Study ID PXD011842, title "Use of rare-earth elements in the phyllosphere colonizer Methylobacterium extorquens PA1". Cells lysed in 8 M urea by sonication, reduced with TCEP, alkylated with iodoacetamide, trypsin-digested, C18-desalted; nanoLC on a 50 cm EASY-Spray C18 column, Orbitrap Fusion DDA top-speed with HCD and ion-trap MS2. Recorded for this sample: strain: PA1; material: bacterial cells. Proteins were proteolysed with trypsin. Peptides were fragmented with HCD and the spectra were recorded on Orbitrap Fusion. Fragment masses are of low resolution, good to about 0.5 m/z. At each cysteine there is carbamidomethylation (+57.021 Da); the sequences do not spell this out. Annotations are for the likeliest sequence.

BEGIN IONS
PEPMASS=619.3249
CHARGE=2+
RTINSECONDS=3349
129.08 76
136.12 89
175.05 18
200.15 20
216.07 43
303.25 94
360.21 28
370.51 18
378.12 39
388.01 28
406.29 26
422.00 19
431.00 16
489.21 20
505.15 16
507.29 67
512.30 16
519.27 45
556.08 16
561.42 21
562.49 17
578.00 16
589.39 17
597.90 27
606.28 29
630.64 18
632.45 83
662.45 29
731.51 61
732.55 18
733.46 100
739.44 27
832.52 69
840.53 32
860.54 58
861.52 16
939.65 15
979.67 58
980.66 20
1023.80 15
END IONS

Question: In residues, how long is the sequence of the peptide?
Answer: It contains 12 residues.

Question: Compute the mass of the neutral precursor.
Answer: Applying (m/z − 1.00728) × 2 yields 1236.635 Da.

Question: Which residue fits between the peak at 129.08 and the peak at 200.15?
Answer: The two peaks differ by 71.07; this matches alanine (A), residue mass 71.04.

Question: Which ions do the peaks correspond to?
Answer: 175.05 -> y1, 739.44 -> y6, 370.51 -> y6(2+), 840.53 -> y7, 939.65 -> y8, 129.08 -> b2, 200.15 -> b3, 733.46 -> b8

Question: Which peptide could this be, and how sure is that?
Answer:
1. AGAVVTFSGLCR (highly likely)